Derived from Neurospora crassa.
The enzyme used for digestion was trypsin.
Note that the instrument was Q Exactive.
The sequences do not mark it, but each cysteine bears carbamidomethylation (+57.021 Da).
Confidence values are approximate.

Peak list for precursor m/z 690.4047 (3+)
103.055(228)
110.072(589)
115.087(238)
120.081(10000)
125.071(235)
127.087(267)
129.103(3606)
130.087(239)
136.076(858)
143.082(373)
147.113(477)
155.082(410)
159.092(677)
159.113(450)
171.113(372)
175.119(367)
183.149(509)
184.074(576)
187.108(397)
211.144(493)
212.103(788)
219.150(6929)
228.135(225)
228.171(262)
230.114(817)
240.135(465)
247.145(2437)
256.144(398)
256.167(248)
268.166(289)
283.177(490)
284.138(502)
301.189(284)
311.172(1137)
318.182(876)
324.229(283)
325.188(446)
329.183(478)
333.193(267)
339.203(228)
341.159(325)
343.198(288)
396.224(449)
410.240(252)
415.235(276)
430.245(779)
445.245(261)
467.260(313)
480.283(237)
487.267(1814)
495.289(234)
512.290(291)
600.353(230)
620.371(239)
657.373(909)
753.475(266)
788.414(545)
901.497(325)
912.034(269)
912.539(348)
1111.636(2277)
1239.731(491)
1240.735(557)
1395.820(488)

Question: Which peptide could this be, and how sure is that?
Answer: FVAASVVGVKPLLMGIGPWK
Confidence: 99%
Runners-up: -

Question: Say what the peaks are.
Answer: 115.087 [int. AA-CO], 120.081 [immonium F], 127.087 [int. GP-CO], 129.103 [y1-H2O], 130.087 [y1-NH3], 143.082 [int. AA], 147.113 [y1], 155.082 [int. GP], 159.092 [immonium W], 159.113 [int. SV-CO], 171.113 [int. VA], 183.149 [int. PL-CO], 187.108 [int. SV], 211.144 [int. PL], 212.103 [int. AAS-H2O], 219.150 [a2], 228.135 [int. GIG], 228.171 [int. VK], 230.114 [int. AAS], 247.145 [b2], 256.144 [int. PW-CO], 256.167 [int. VVG], 268.166 [int. IGP], 284.138 [int. PW], 318.182 [b3], 324.229 [int. PLL], 325.188 [int. GIGP], 329.183 [int. VAAS], 333.193 [y2], 341.159 [int. GPW], 343.198 [int. SVVG], 415.235 [int. LLMG], 430.245 [y3], 487.267 [y4], 512.290 [int. PLLMG], 600.353 [y5], 620.371 [y11++], 657.373 [y6], 788.414 [y7], 901.497 [y8], 912.034 [y18++], 912.539 [y18++ isotope], 1111.636 [y10], 1239.731 [y11], 1240.735 [y11 isotope], 1395.820 [y13]